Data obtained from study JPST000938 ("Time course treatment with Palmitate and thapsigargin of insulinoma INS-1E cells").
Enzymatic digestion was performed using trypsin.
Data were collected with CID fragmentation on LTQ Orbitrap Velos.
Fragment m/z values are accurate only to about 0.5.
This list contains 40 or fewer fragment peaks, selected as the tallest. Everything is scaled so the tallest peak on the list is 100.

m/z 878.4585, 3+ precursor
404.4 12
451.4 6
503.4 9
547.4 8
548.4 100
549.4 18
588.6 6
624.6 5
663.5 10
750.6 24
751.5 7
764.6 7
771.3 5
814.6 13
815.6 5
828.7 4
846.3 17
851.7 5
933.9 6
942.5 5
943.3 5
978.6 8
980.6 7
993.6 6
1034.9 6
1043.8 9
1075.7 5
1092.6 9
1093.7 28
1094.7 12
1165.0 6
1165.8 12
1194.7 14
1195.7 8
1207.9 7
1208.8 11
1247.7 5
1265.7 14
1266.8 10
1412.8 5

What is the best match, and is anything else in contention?
[+304.2054]-VVGGFDTLTAM[+15.9949]ENVESDPK[+304.2054]
ID confidence: near certain

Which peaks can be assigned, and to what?
404.4 b1, 451.4 y1, 503.4 b2, 548.4 y2, 549.4 y2+i, 624.6 b10-18^2, 663.5 y3, 750.6 y4, 751.5 y4+i, 764.6 b5, 828.7 b13^2, 942.5 b15^2, 978.6 y6, 980.6 b7, 1043.8 b17^2, 1092.6 y7, 1093.7 b8, 1094.7 b8+i, 1194.7 b9, 1195.7 b9+i, 1247.7 b10-18, 1265.7 b10, 1266.8 b10+i, 1412.8 b11

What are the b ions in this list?
b1, b2, b5, b7, b8, b9, b10, b11, b13, b15 and b17.